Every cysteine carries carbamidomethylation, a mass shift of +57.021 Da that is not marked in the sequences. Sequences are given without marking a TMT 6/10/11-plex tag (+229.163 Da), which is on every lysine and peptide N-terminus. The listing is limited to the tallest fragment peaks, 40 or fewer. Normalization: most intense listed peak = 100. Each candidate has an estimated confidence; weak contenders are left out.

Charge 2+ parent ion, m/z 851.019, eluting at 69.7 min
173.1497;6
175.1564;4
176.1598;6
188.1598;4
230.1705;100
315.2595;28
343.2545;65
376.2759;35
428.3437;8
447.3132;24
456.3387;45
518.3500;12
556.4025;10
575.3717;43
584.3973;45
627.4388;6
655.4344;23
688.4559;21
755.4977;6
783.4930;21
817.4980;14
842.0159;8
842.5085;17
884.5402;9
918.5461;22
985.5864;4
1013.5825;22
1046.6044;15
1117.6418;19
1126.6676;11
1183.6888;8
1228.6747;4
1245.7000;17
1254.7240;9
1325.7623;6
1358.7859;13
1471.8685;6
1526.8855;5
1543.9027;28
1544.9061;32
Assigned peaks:
y1 +K: 376.2759
y2 +A: 447.3132
y3 +A: 518.3500
y4 +G: 575.3717
y5 +I: 688.4559
y6 +E: 817.4980
y7 +T: 918.5461
y8 +Q: 1046.6044
y9 +A: 1117.6418
y10 +Q: 1245.7000
y11 +L: 1358.7859
b1 +L: 343.2545
b2 +L: 456.3387
b3 +Q: 584.3973
b4 +A: 655.4344
b5 +Q: 783.4930
b6 +T: 884.5402
b7 +E: 1013.5825
b8 +I: 1126.6676
b9 +G: 1183.6888
b10 +A: 1254.7240
b11 +A: 1325.7623
y10-NH3: 1228.6747
a1: 315.2595
a2: 428.3437
a3: 556.4025
a4: 627.4388
a5: 755.4977
a7: 985.5864
p-H2O++: 842.0159
p-NH3++: 842.5085
tag ion: 230.1705
Shortlist:
1) LLQAQTEIGAAK 0.99
Mods: only the fixed ones
Molecular formula: C70[13C]8H135N17[15N]2O22
Calculated monoisotopic mass: 1700.0238 Da
Intensity explained: 88%
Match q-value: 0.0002
Observed mass: 1700.023 Da
Order taken from the database: none

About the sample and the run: Sampled organism(s): Synechococcus elongatus PCC 7942 = FACHB-805. Sample conditions: strain: PCC 7942; time: dusk; extract: insoluble pellet fraction. Digestion of the proteins employed trypsin. Mass spectrometer: Orbitrap Fusion Lumos. Fragmentation method: HCD.